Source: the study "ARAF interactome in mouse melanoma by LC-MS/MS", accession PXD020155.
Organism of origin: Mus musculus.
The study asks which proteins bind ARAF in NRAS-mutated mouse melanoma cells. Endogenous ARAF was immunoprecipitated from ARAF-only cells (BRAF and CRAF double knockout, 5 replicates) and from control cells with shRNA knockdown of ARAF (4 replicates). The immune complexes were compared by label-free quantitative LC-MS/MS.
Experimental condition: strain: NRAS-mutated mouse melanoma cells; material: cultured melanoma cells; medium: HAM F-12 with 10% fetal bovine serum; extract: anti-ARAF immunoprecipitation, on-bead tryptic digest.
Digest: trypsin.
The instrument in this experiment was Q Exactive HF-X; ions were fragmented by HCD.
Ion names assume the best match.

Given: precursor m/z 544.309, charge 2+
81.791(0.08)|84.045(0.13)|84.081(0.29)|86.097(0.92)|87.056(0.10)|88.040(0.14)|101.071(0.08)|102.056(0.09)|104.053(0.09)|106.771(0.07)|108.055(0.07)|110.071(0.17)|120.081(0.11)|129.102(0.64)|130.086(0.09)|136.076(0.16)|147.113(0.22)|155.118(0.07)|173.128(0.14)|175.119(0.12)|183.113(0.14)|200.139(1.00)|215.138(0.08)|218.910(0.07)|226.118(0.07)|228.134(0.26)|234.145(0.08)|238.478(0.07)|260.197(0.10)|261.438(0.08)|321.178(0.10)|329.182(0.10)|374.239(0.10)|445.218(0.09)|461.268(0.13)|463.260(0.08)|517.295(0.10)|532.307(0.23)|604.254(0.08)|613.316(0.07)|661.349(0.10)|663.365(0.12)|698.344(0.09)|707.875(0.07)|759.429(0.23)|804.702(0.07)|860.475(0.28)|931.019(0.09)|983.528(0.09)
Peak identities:
y1 +K: 147.113
y2 +I: 260.197
y3 +N: 374.239
y4 +S: 461.268
y5 +A: 532.307
y7 +NL: 759.429
y8 +T: 860.475
b2 +NL: 228.134
b3 +T: 329.182
y1-H2O: 129.102
y1-NH3: 130.086
a1: 87.056
a2: 200.139
int. LT: 215.138
imm K-NH3: 84.081
imm L/I: 86.097
Top hit: NLTNLASNIK (confidence 99%)
Molecular formula: C46H82N14O16
Theoretical neutral mass: 1086.6033 Da
Matched intensity: 60%
Source protein: Zinc finger and BTB domain containing 10 (Zbtb10, E9Q8X5)
Position in protein: 500-509